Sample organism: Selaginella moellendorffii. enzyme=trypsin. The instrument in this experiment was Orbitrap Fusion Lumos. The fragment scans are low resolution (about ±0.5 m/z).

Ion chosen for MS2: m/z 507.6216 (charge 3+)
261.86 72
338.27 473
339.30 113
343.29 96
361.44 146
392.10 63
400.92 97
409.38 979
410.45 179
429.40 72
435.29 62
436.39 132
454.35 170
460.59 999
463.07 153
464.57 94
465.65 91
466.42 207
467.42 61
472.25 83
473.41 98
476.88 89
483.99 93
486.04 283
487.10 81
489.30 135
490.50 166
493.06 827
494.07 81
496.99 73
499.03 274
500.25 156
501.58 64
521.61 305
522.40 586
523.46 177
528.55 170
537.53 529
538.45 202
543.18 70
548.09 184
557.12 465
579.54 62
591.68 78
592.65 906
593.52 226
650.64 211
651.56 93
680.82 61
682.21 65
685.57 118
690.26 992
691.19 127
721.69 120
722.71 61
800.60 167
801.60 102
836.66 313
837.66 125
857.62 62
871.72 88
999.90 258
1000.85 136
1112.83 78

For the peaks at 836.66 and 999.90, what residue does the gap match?
The match is tyrosine (Y): gap 163.24, residue mass 163.06.

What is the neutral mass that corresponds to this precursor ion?
In daltons, 1519.843, from (m/z − 1.00728) × 3.

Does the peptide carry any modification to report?
No, none to report.

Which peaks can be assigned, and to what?
261.86 -> y4²⁺ | 338.27 -> y2 | 343.29 -> y5²⁺ | 361.44 -> b8²⁺ | 400.92 -> y6²⁺ | 409.38 -> y3 | 410.45 -> y3+i | 436.39 -> y7²⁺ | 466.42 -> b5 | 467.42 -> b5+i | 493.06 -> y8²⁺ | 522.40 -> y4 | 523.46 -> y4+i | 528.55 -> y9²⁺ | 537.53 -> b6 | 538.45 -> b6+i | 548.09 -> b11-H2O²⁺ | 557.12 -> b11²⁺ | 592.65 -> b12²⁺ | 650.64 -> b7 | 651.56 -> b7+i | 685.57 -> y5 | 690.26 -> y12²⁺ | 721.69 -> b8 | 722.71 -> b8+i | 800.60 -> y6 | 801.60 -> y6+i | 836.66 -> b9 | 837.66 -> b9+i | 871.72 -> y7 | 999.90 -> b10 | 1000.85 -> b10+i | 1112.83 -> b11

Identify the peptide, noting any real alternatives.
AAPLLALADYIAYR
Certainty: very strong, 99%